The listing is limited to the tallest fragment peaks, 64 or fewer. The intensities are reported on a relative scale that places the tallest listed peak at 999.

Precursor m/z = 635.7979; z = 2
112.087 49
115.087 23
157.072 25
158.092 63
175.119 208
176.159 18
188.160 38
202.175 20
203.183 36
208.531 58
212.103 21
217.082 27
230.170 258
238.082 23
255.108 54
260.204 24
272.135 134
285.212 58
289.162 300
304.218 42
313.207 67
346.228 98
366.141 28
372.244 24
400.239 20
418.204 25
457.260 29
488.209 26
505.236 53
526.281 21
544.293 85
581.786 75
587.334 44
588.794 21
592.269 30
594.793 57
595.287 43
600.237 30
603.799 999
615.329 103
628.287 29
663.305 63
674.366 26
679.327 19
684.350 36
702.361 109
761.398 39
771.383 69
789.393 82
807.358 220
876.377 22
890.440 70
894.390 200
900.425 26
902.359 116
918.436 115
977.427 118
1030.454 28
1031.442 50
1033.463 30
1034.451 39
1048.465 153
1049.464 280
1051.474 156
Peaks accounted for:
- 112.09: imm R-NH3
- 158.09: y1-NH3
- 175.12: y1
- 230.17: intact tag
- 272.14: y2-NH3
- 289.16: y2
- 400.24: b2-CH4SO
- 418.20: y3
- 457.26: b3-CH4SO
- 488.21: y4-NH3
- 505.24: y4
- 544.29: b4-CH4SO
- 592.27: y5
- 603.80: prec-CH4SO^2+
- 615.33: b5-CH4SO
- 663.31: y6
- 679.33: b5
- 702.36: b6-CH4SO
- 789.39: b7-CH4SO
- 807.36: y8
- 876.38: y9-H2O
- 894.39: y9
- 918.44: b8-CH4SO
Candidate peptides:
  [TMT6plex]-M[Oxidation]SGSASSENR (very high)
Modifications: a TMT 6/10/11-plex tag on the N-terminus and oxidation on M1
Formula: C45[13C]4H84N15[15N]O21S
Backbone bonds with an ion: 8 of 9
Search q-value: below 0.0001
Protein: Trans-Golgi network integral membrane protein 2 (TGOLN2, O43493)
Position in protein: 346-355
Protein's organism: Homo sapiens
Precursor neutral mass: 1269.581 Da
Order not fixed by the main ion series: G3-S4

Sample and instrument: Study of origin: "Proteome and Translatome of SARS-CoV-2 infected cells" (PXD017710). Species sampled: Homo sapiens. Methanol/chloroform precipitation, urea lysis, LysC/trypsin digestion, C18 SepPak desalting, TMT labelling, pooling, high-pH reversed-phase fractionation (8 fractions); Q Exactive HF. The proteins underwent trypsin digestion. MS/MS on Q Exactive HF, fragmentation by HCD.